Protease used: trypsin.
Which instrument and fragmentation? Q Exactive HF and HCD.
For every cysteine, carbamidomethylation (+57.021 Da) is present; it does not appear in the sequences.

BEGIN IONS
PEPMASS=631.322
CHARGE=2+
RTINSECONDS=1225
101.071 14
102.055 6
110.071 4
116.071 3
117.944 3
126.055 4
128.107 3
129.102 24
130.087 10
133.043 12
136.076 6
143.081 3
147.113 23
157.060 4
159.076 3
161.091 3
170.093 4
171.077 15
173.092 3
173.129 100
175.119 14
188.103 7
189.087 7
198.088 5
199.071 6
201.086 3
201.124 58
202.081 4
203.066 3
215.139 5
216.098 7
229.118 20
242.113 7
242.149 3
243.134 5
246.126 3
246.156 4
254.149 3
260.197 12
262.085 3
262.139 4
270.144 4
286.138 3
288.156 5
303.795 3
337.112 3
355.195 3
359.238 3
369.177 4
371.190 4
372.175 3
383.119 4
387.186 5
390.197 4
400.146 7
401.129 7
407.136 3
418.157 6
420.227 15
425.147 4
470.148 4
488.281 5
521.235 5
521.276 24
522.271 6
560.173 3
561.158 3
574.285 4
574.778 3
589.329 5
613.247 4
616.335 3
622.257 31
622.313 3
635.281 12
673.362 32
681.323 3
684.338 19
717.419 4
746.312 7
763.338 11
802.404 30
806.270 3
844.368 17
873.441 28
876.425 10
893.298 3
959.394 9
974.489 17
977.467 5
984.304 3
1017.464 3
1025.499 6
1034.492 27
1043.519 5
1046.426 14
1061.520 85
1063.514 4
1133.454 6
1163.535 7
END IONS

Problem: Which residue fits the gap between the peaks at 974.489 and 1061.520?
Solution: The spacing comes out at 87.031. That corresponds to serine (S), residue mass 87.032.

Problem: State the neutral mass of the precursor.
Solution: Using (m/z − 1.00728) × 2, the mass is 1260.629 Da.

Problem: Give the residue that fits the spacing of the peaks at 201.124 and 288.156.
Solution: With a residue mass of 87.032, serine (S) matches the gap of 87.032.

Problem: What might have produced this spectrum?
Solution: TVSTAEGQELAR [very strong]

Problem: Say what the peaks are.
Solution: immonium Q 101.071; immonium E 102.055; int(ST-CO) 161.091; int(ST-H2O) 171.077; int(TA) 173.092; a2+ 173.129; y1+ 175.119; int(ST) 189.087; int(AE) 201.086; b2+ 201.124; int(EL-CO) 215.139; int(EL) 243.134; y2+ 246.156; b3-H2O+ 270.144; b3+ 288.156; y3+ 359.238; b4-H2O+ 371.190; y4+ 488.281; y5+ 616.335; precursor-H2O++ 622.313; y6+ 673.362; y7+ 802.404; y8+ 873.441; y9+ 974.489; y10-H2O+ 1043.519; y10+ 1061.520
Another precursor seems to contribute: QSSDCYTCLK [z=2] - y1+ 147.113; b2+ 216.098; y2+ 260.197; b4+ 418.157; y3+ 420.227; y4+ 521.276; y5+ 684.338; y6+ 844.368; y7+ 959.394; y8+ 1046.426; y9+ 1133.454